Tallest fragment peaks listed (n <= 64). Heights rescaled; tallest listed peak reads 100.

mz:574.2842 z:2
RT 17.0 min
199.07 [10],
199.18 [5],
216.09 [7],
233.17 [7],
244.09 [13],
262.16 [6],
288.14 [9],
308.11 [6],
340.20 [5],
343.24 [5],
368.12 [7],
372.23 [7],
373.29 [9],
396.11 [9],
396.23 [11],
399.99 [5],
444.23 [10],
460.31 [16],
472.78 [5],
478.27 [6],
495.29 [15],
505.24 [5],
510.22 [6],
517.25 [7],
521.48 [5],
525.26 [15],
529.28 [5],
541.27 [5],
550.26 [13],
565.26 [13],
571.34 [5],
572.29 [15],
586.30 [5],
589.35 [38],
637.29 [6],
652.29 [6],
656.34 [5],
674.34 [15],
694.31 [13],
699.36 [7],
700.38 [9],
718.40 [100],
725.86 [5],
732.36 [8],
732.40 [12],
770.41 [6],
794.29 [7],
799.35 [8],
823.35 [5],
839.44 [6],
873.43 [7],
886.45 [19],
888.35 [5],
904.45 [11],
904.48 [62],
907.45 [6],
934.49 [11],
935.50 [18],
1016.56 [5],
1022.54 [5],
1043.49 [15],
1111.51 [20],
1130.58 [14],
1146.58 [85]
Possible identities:
  NEWEESLLK, high
Modified residues: none
Theoretical neutral mass: 1146.5557 Da
Error: -1.6 ppm
Explained intensity: 31%
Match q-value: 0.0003
Organism: Saccharomyces cerevisiae
Residues the ladder does not order: N1-E2, S6-K9
Annotated peaks: 244.09 = b2; 444.23 = y7-NH3²⁺; 460.31 = y4; 571.34 = y5-H2O; 589.35 = y5; 700.38 = y6-H2O; 718.40 = y6; 904.48 = y7

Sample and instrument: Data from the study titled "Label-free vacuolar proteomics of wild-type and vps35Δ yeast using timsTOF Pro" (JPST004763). Organism of origin: Saccharomyces cerevisiae. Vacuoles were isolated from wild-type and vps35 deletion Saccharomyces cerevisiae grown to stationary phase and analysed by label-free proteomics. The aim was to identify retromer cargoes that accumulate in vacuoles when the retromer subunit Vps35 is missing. Proteolytic enzyme: trypsin. Acquisition instrument: timsTOF Pro.